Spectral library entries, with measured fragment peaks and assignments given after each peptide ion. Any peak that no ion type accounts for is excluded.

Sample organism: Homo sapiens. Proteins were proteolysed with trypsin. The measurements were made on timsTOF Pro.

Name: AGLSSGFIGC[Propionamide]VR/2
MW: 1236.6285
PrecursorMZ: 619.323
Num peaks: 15
258.145 5 int(GLS)
292.129 4 int(SGF)
448.231 5 y3
473.231 5 b6
488.230 5 y4-NH3
505.257 86 y4
546.294 4 y10-H2O 2+
601.318 10 y5-NH3
602.296 4 b7-H2O
765.410 32 y6
822.428 80 y7
909.458 81 y8
978.481 4 y9-H2O
979.486 7 y9-NH3
996.492 100 y9
Confidence: very high, 99%

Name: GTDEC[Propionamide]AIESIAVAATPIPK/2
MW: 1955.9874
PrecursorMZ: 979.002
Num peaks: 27
244.166 13 y2
375.131 7 int(EC[Propionamide]A)
385.132 13 b4-H2O
403.145 27 b4
419.126 13 int(DEC[Propionamide])
454.304 79 y4
549.194 8 a5
555.349 38 y5
559.172 10 b5-H2O
577.194 11 b5
620.235 14 a6
626.386 25 y6
630.219 35 b6-H2O
648.234 50 b6
697.426 48 y7
733.320 26 a7
743.298 7 b7-H2O
761.309 37 b7
796.492 39 y8
867.530 100 y9
890.356 18 b8
980.609 30 y10
1067.643 69 y11
1090.483 8 b10
1196.689 80 y12
1309.769 43 y13
1380.798 20 y14
Confidence: very high, 99%

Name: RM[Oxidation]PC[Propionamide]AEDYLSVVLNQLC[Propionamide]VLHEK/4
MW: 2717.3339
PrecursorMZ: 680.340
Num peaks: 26
286.174 10 int(SVV)
304.145 9 b2
413.208 16 y3
436.673 10 b7-H2O 2+
445.672 9 b7 2+
526.295 17 y4
575.244 28 b4
583.751 12 b9 2+
618.284 10 a5
625.369 12 y5
646.280 64 b5
683.875 19 y11 2+
733.415 22 y12 2+
775.321 30 b6
776.933 40 y13 2+
799.415 66 y6
826.346 26 b7-CH4SO
833.472 9 y14 2+
833.977 15 y14 2+ M+1
872.324 10 b7-H2O
890.345 100 b7
912.499 31 y7
1053.418 61 b8
1137.580 10 y9-NH3
1154.591 34 y9
1366.759 9 y11
Confidence: very high, 99%

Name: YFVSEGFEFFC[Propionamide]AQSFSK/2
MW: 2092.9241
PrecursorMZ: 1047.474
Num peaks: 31
283.146 31 a2
311.141 100 b2
381.212 9 y3
410.209 31 b3
468.246 76 y4
479.232 12 b4-H2O
497.245 24 b4
596.303 19 y5
608.271 17 b5-H2O
626.289 13 b5
665.301 11 b6-H2O
667.337 16 y6
683.302 22 b6
697.303 9 y11-H2O 2+
812.350 9 b7-H2O
830.374 33 b7
841.391 86 y7
842.865 18 y14 2+
843.373 26 y14 2+ M+1
892.411 16 y15 2+
941.410 9 b8-H2O
959.414 27 b8
988.458 80 y8
1038.465 11 prec-H2O 2+
1135.518 30 y9
1253.544 10 b10
1264.565 57 y10
1411.641 16 y11
1468.661 26 y12
1469.653 27 y12 M+1
1684.735 18 y14
Confidence: very high, 99%